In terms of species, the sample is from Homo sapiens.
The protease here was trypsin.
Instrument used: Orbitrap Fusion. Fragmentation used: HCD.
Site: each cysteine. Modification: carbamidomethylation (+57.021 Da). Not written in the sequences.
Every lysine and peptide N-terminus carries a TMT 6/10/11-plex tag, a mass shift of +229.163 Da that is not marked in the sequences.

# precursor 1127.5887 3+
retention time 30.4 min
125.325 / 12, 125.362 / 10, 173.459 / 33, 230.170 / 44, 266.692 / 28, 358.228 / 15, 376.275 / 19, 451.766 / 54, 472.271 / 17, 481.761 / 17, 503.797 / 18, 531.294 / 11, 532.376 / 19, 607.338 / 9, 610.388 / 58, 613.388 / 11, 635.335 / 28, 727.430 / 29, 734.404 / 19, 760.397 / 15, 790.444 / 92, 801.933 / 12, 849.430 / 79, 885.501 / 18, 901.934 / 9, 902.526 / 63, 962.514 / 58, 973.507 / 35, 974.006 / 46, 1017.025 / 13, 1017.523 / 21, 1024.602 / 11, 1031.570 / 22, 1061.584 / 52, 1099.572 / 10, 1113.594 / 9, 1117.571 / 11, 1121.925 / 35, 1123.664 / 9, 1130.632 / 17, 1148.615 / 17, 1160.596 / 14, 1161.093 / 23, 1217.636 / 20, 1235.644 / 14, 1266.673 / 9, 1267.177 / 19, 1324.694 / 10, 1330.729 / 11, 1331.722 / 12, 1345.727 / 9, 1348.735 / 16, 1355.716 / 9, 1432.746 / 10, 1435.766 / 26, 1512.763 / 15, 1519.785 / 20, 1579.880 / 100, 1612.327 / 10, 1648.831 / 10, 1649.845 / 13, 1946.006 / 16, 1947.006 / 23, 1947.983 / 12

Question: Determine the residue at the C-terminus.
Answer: K = lysine.

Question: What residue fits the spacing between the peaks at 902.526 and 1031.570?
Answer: A difference of 129.044 is observed; it matches glutamate (E), residue mass 129.043.

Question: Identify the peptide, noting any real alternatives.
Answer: QNYVDLVSSLSPSLESSSQVEPGTDRK
Estimated confidence: 0.99
Close rivals: none

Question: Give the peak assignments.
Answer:
| m/z | ion |
|---|---|
| 376.275 | y1 |
| 532.376 | y2 |
| 266.692 | y2++ |
| 902.526 | y6 |
| 451.766 | y6++ |
| 1031.570 | y7 |
| 1130.632 | y8 |
| 1345.727 | y10 |
| 1432.746 | y11 |
| 1519.785 | y12 |
| 760.397 | y12++ |
| 1648.831 | y13 |
| 1946.006 | y16 |
| 973.507 | y16++ |
| 1017.025 | y17++ |
| 1160.596 | y20++ |
| 1266.673 | y22++ |
| 358.228 | b1 |
| 472.271 | b2 |
| 635.335 | b3 |
| 734.404 | b4 |
| 849.430 | b5 |
| 962.514 | b6 |
| 1061.584 | b7 |
| 1148.615 | b8 |
| 1235.644 | b9 |
| 1348.735 | b10 |
| 1435.766 | b11 |
| 885.501 | y6-NH3 |
| 1217.636 | b9-H2O |
| 1330.729 | b10-H2O |
| 607.338 | a3 |
| 1121.925 | parent-NH3+++ |
| 230.170 | intact tag |
| 974.006 | y16++ 13C |
| 1017.523 | y17++ 13C |
| 1161.093 | y20++ 13C |
| 1267.177 | y22++ 13C |
| 1331.722 | b10-H2O 13C |
| 1649.845 | y13 13C |
| 1947.006 | y16 13C |

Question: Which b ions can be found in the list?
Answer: b1, b2, b3, b4, b5, b6, b7, b8, b9, b10 and b11.

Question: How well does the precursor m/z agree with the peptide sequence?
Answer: A theoretical m/z of 1127.5910 puts the error at -2.1 ppm.

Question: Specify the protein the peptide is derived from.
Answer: Enoyl-CoA delta isomerase 2 (ECI2, O75521), residues 109 to 135.